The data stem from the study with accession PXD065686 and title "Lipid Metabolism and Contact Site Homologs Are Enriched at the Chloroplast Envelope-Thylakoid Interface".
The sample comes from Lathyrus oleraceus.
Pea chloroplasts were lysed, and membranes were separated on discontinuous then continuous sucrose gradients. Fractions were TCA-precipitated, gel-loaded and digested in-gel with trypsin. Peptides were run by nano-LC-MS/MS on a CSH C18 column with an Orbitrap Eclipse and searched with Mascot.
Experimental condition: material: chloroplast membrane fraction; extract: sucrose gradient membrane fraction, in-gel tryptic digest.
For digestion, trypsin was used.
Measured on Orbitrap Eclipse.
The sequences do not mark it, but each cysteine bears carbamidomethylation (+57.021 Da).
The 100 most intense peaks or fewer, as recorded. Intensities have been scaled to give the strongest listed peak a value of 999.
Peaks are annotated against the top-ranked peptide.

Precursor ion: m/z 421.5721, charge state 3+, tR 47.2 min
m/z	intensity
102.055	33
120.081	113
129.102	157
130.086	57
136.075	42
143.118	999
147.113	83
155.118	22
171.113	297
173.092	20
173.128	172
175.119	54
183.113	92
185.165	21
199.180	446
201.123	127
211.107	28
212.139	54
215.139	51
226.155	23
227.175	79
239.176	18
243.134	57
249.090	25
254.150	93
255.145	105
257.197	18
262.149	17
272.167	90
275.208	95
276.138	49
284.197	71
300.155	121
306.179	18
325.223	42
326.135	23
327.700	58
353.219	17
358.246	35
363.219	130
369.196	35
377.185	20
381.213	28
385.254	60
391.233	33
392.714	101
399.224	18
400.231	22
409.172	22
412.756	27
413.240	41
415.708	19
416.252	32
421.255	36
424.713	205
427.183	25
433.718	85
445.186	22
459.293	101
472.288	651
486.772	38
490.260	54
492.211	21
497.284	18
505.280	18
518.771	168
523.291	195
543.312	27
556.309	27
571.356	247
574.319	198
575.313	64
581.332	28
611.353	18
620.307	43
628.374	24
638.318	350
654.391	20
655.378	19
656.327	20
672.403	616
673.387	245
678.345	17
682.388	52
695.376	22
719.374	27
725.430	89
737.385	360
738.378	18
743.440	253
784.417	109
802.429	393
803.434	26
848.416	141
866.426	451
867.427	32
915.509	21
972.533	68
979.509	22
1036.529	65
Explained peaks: 147.113: y1 +K | 275.208: y2 +K | 523.291: y4 +TM[Oxidation] | 262.149: y4^2 | 638.318: y5 +D | 737.385: y6 +V | 369.196: y6^2 | 866.426: y7 +E | 433.718: y7^2 | 979.509: y8 +I | 490.260: y8^2 | 1036.529: y9 +G | 518.771: y9^2 | 575.313: y10^2 +L | 227.175: b2 +IL | 284.197: b3 +G | 129.102: y1-H2O | 130.086: y1-NH3 | 257.197: y2-H2O | 358.246: y3-CH4SO | 459.293: y4-CH4SO | 505.280: y4-H2O | 574.319: y5-CH4SO | 620.307: y5-H2O | 673.387: y6-CH4SO | 719.374: y6-H2O | 802.429: y7-CH4SO | 848.416: y7-H2O | 424.713: y7-H2O^2 | 915.509: y8-CH4SO | 972.533: y9-CH4SO | 486.772: y9-CH4SO^2 | 543.312: y10-CH4SO^2 | 199.180: a2 | 300.155: GIE internal | 377.185: TM[Oxidation]K internal | 399.224: GIEV internal | 413.240: LGIE internal | 492.211: DTM[Oxidation]K internal | 102.055: E immonium | 803.434: y7-CH4SO 13C | 867.427: y7 13C
Assignment: ILGIEVDTM[Oxidation]KK
Match probability: 0.99
Elemental formula: C55H99N13O18S; Theoretical neutral mass: 1261.6952 Da; Precursor error: -0.6 ppm; Share of listed intensity explained: 46%; Bonds covered: 9 of 10; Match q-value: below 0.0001; Protein: ADP,ATP carrier protein (KIW84_077087, A0A9D4W1I7); Taxon: Pisum sativum; Precursor neutral mass: 1261.694 Da